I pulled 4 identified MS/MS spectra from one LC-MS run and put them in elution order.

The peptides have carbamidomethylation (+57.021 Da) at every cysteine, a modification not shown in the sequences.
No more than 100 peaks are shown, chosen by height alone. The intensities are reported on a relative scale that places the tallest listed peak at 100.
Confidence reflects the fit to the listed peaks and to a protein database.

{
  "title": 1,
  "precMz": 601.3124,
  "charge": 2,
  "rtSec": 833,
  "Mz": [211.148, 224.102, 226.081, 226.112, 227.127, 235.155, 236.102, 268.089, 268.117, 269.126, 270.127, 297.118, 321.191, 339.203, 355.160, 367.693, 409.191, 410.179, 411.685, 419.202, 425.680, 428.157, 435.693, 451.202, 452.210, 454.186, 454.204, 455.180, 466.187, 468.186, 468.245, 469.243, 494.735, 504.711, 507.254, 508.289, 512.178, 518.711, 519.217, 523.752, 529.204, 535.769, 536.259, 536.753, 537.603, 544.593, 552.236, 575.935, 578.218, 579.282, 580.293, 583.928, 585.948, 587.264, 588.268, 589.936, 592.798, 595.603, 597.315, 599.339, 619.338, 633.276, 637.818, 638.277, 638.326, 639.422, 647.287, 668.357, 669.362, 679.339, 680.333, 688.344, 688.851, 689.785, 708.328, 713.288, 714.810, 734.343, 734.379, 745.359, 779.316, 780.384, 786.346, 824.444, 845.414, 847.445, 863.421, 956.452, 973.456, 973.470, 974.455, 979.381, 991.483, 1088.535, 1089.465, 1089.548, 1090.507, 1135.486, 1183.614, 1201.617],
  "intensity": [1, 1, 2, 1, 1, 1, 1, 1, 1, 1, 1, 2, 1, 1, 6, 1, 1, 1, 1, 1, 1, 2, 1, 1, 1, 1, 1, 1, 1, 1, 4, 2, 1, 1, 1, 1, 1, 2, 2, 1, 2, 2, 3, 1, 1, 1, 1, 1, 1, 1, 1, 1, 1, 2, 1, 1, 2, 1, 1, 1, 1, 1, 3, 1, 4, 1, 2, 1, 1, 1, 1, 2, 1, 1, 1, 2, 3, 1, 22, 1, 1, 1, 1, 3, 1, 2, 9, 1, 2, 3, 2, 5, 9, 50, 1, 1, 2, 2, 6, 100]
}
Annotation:
y4 508.289
y6 +PE 734.379
y6++ 367.693
y7 +E 863.421
y8 +Q 991.483
y9 +P 1088.535
b2 +LP 211.148
b3 +Q 339.203
b4 +E 468.245
y7-H2O 845.414
y8-H2O 973.470
y9-H2O++ 535.769
y9-NH3++ 536.259
b3-H2O 321.191
prec-NH3++ 592.798
prec 1201.617
int. PQE 355.160
int. PQEP 452.210
Rank 1: LPQEPEYLGR
Confidence: probable
Other possibilities: n/a
Precursor error: -3.0 ppm; Share of listed intensity explained: 67%; Bond coverage: 5 of 9; From protein: Transcriptional regulator, TetR family (Amuc_0377, B2UNA4); Residues: 122-131

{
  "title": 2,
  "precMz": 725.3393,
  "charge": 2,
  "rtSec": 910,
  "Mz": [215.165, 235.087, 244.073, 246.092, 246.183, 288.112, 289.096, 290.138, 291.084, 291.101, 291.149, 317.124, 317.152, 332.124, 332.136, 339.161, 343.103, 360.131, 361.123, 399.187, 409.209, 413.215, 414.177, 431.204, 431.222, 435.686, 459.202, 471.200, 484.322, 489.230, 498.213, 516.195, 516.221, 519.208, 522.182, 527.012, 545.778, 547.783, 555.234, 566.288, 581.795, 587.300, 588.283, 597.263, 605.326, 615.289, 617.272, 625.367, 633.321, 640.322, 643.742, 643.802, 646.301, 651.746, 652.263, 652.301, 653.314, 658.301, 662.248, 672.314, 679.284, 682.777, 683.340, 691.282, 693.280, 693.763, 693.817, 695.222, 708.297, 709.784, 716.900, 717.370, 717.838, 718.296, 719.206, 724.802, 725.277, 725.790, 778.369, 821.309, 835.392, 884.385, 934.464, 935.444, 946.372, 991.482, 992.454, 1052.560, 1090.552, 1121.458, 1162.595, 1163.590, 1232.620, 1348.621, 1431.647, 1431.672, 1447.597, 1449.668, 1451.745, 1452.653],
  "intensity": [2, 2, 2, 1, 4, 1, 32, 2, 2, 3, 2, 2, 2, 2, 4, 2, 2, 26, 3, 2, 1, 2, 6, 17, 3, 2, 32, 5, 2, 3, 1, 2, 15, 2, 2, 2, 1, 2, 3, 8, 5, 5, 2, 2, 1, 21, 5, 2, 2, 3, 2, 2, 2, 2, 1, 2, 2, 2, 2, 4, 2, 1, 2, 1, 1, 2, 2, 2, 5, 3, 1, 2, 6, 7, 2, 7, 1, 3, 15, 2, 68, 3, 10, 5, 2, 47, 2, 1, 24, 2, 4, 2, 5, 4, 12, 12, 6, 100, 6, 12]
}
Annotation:
y4 566.288
y6 +PD 778.369
y7 +G 835.392
y8 +V 934.464
y9 +G 991.482
y10 +V 1090.552
y10++ 545.778
y12 +AA 1232.620
b3 +CGA 289.096
b4 +A 360.131
b5 +V 459.202
b6 +G 516.221
b7 +V 615.289
b8 +G 672.314
b10 +PD 884.385
b6-H2O 498.213
a4 332.136
a5 431.204
prec 1449.668
int. PDYL 489.230
Rank 1: CGAAVGVGPDYLDR
Confidence: secure
Other possibilities: n/a
Precursor error: -5.4 ppm; Share of listed intensity explained: 65%; Bond coverage: 8 of 13; From protein: Inosine-5'-monophosphate dehydrogenase (guaB, B2UQ38); Residues: 220-233

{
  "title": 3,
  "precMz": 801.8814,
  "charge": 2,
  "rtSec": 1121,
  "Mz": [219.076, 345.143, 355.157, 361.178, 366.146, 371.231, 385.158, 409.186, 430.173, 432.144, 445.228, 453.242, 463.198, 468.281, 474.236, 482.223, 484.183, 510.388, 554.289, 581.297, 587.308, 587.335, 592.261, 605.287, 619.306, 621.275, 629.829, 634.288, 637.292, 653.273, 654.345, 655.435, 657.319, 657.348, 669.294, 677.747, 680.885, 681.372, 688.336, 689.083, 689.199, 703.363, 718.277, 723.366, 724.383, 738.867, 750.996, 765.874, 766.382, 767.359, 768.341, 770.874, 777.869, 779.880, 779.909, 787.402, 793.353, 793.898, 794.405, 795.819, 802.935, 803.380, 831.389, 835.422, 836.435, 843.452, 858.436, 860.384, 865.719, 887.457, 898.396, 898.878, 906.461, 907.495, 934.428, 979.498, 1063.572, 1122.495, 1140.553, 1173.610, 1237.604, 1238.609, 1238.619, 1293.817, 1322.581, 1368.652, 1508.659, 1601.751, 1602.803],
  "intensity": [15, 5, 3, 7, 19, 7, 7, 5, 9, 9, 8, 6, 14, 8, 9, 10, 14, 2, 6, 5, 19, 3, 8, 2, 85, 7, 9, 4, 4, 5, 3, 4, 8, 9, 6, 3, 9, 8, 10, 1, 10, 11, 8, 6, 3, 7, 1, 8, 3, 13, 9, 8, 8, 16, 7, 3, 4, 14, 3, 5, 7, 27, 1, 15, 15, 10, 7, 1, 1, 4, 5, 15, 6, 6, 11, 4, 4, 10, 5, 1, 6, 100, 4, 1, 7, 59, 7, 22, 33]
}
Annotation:
y7 835.422
y8 +A 906.461
y10 +YA 1140.553
y11 +P 1237.604
y11++ 619.306
y12 +M 1368.652
b3 +AYM 366.146
b4 +P 463.198
b7 +YAA 768.341
y3-H2O 371.231
y11-CH4SO 1173.610
y11-CH4SO++ 587.308
y11 13C 1238.619
Rank 1: AYMPYAAAM(ox)DIEIK
Confidence: probable
Other possibilities: n/a
Precursor error: +0.8 ppm; Share of listed intensity explained: 27%; Bond coverage: 5 of 13; From protein: 3-dehydroquinate dehydratase (Amuc_1495, B2UL44); Residues: 91-104

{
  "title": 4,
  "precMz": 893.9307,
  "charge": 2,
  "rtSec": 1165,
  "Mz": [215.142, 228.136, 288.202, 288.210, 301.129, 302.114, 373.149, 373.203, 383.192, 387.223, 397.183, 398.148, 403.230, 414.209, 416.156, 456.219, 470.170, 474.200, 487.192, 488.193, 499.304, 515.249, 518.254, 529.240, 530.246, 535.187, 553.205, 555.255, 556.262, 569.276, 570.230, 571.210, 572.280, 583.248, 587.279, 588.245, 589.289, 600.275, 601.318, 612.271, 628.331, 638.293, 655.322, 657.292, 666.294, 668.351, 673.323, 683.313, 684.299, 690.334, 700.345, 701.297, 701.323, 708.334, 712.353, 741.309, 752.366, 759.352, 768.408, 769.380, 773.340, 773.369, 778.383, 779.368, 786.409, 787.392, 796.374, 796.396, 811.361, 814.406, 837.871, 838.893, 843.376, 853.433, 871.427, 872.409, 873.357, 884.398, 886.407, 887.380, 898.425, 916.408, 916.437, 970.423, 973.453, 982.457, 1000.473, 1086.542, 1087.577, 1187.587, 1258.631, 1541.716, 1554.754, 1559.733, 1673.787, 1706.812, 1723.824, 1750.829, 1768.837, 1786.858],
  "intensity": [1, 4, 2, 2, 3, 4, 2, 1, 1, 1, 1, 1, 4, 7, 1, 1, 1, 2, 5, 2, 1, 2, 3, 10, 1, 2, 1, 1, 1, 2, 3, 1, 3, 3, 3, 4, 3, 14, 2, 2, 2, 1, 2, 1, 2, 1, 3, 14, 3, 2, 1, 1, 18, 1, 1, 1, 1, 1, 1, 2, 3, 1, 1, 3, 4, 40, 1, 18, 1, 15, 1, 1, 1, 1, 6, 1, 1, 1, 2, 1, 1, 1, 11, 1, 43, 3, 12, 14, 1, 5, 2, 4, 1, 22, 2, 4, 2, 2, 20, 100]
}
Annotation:
y2 +LR 288.202
y3 +D 403.230
y4 +D 518.254
y5 +A 589.289
y6 +T 690.334
y7 +P 787.392
y8 +E 916.437
y9 +G 973.453
y10 +L 1086.542
y11 +T 1187.587
y12 +A 1258.631
y14 +WD 1559.733
y15 +N 1673.787
b2 +IN 228.136
b3 +W 414.209
b4 +D 529.240
b5 +A 600.275
b6 +T 701.323
b7 +L 814.406
b8 +G 871.427
b9 +E 1000.473
y6-NH3 673.323
y7-H2O 769.380
y8-H2O 898.425
y14-H2O 1541.716
b3-NH3 397.183
b5-NH3 583.248
b6-H2O 683.313
b6-NH3 684.299
b7-H2O 796.396
b9-H2O 982.457
a5 572.280
a7 786.409
prec 1786.858
int. NW 301.129
int. WD 302.114
int. WDA 373.149
int. NWD 416.156
int. WDAT 474.200
int. NWDA 487.192
int. NWDA 13C 488.193
b4 13C 530.246
Rank 1: INWDATLGEPTADDLR
Confidence: secure
Other possibilities: n/a
Precursor error: -3.6 ppm; Share of listed intensity explained: 81%; Bond coverage: 14 of 15; From protein: Uncharacterized protein (Amuc_1127, B2UR68); Residues: 121-136

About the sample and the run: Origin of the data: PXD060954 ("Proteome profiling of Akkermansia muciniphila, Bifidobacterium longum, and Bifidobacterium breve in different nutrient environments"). The sample was taken from Akkermansia muciniphila ATCC BAA-835. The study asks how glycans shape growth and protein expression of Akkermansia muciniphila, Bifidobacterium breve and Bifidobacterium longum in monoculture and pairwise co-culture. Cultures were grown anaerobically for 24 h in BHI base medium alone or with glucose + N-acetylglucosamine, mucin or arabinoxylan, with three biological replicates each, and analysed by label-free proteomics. Experimental condition: strain: ATCC BAA-835; treatment: monoculture; medium: BHI base medium; material: cell pellet; time: 24 h. Proteins were digested with trypsin. Mass spectrometer used: timsTOF Pro.